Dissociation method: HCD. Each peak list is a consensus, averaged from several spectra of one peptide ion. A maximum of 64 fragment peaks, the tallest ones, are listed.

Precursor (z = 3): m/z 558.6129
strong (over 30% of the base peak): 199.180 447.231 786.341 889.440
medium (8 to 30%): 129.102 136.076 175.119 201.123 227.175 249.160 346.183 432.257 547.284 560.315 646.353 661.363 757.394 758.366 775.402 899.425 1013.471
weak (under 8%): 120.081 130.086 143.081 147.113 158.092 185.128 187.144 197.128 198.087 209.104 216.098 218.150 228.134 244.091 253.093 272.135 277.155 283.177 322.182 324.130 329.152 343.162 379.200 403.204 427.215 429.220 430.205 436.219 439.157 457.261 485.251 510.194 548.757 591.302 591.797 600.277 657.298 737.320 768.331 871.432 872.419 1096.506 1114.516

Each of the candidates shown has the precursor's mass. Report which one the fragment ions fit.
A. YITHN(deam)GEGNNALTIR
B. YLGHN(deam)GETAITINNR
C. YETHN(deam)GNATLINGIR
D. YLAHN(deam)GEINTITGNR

D; YLAHN(deam)GEINTITGNR. Matches (b and y ions) = 2 for A, 3 for B, 1 for C and 15 for D.

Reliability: 99%
Assignments: 136.076 (Y immonium), 158.092 (y1-NH3), 175.119 (y1), 185.128 (LA internal), 198.087 (NT-H2O internal), 209.104 (AH internal), 216.098 (NT internal), 228.134 (IN internal), 249.160 (a2), 253.093 (HN(deam) internal), 272.135 (y2-NH3), 277.155 (b2), 322.182 (y6-H2O^2), 324.130 (AHN(deam) internal), 329.152 (b6^2), 346.183 (y3), 379.200 (y7-H2O^2), 429.220 (y4-H2O), 430.205 (y4-NH3), 439.157 (HN(deam)GE internal), 447.231 (y4), 457.261 (a4), 485.251 (b4), 548.757 (b10-H2O^2), 560.315 (y5), 600.277 (b5), 657.298 (b6), 661.363 (y6), 757.394 (y7-H2O), 768.331 (b7-H2O), 775.402 (y7), 786.341 (b7), 871.432 (a8), 899.425 (b8), 1013.471 (b9), 1096.506 (b10-H2O), 1114.516 (b10)